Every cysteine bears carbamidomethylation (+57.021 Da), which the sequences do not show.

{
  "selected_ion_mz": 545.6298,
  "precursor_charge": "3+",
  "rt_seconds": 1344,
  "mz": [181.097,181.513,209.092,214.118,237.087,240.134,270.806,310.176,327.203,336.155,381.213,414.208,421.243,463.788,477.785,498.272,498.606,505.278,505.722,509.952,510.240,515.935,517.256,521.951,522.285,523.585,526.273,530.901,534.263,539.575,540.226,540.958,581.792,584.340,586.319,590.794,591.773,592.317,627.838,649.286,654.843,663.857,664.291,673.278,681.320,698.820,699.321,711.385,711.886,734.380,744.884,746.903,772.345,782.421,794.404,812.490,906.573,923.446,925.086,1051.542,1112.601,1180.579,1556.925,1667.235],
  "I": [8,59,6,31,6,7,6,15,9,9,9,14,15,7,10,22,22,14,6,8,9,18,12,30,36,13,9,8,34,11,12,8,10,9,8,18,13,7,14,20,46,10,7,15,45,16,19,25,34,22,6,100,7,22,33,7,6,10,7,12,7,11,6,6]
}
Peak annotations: [(310.176, "y2"), (381.213, "y3"), (681.320, "y6"), (794.404, "y7"), (923.446, "y8"), (1051.542, "y9"), (526.273, "y9++"), (1180.579, "y10"), (590.794, "y10++"), (654.843, "y11++"), (711.385, "y12++"), (746.903, "y13++"), (498.272, "y13+++"), (782.421, "y14++"), (521.951, "y14+++"), (214.118, "b3"), (327.203, "b4"), (584.340, "b6"), (421.243, "b8++"), (477.785, "b9++"), (627.838, "b12++"), (744.884, "b14++"), (664.291, "y6-NH3"), (581.792, "y10-H2O++"), (498.606, "y13+++ isotope"), (522.285, "y14+++ isotope"), (711.886, "y12++ isotope")]
Proposed peptides:
#1 AAALKEKELGNEAYK | confident, 99%
Elemental formula: C72H119N19O24
Calculated mass: 1633.8675 Da
Mass error: +0.0 ppm
Bonds covered: 12 of 14
Protein match: STI1 domain-containing protein (CHLRE_03g189950v5, A0A2K3DY96)
Protein positions: 246-260
Measured neutral mass: 1633.868 Da

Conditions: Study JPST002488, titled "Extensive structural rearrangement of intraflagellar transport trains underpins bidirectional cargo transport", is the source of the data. Derived from Chlamydomonas reinhardtii. The sample: strain: CC-4422 (dhc1b-3, mt+); genotype: dhc1b-3 temperature-sensitive dynein-2 heavy chain mutant; material: cilia; treatment: 34 °C for 10 hours, in situ DSSO cross-linking; medium: Tris-acetate-phosphate (TAP); extract: DSSO cross-linked peptides, size exclusion chromatography fraction; fraction: SEC B12. Enzyme: trypsin. The spectra were recorded on Orbitrap Eclipse.